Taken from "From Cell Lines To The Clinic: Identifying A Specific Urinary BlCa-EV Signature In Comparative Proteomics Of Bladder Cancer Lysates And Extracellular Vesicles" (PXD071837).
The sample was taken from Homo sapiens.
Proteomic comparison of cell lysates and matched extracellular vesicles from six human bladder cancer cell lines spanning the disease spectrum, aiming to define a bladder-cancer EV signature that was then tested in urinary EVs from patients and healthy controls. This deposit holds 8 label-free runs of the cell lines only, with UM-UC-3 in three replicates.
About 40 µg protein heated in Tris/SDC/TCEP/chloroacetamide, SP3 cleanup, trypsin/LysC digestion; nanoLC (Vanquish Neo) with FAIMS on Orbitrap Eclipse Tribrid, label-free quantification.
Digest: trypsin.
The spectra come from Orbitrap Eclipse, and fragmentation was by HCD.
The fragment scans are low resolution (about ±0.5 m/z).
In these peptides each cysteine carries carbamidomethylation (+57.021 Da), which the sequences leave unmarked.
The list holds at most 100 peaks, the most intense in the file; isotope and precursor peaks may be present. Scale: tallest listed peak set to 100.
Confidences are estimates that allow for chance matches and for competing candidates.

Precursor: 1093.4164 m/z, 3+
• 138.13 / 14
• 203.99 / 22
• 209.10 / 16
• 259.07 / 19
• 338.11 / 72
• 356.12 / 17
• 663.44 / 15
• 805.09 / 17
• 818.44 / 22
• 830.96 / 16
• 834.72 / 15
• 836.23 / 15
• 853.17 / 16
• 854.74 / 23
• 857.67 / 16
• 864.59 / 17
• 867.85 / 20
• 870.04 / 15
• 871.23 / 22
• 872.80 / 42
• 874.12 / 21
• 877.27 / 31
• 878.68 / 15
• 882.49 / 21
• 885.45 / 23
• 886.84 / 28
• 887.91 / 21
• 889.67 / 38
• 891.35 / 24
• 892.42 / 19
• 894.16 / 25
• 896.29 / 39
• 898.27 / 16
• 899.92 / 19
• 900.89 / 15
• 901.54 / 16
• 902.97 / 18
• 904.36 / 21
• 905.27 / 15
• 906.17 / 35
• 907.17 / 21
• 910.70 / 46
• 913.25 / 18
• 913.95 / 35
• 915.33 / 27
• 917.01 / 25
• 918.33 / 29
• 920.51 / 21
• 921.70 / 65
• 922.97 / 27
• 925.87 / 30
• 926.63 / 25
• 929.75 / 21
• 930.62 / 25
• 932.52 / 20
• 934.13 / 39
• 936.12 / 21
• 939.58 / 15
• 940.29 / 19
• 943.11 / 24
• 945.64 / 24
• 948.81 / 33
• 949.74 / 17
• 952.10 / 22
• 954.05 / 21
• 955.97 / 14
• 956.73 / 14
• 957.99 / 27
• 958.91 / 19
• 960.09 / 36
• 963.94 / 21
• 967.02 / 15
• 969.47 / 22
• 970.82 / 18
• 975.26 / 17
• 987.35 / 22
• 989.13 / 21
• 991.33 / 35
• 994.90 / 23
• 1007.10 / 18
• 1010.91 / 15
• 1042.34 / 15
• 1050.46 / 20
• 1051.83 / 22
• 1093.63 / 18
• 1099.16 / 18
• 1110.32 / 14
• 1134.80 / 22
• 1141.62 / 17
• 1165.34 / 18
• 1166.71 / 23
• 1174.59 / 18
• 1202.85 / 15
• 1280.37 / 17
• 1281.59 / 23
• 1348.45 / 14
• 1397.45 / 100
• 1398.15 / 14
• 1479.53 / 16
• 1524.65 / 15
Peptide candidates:
* NQEMEEGGEEEHGEGEEEEGDREEEEEK (confidence 60%)
Annotation: y5 at 663.44, b7 at 818.44, b23 3+ at 872.80, b16-H2O 2+ or y23-H2O 3+ at 877.27, y16 2+ at 940.29, b9-NH3 at 987.35, y20 2+ at 1202.85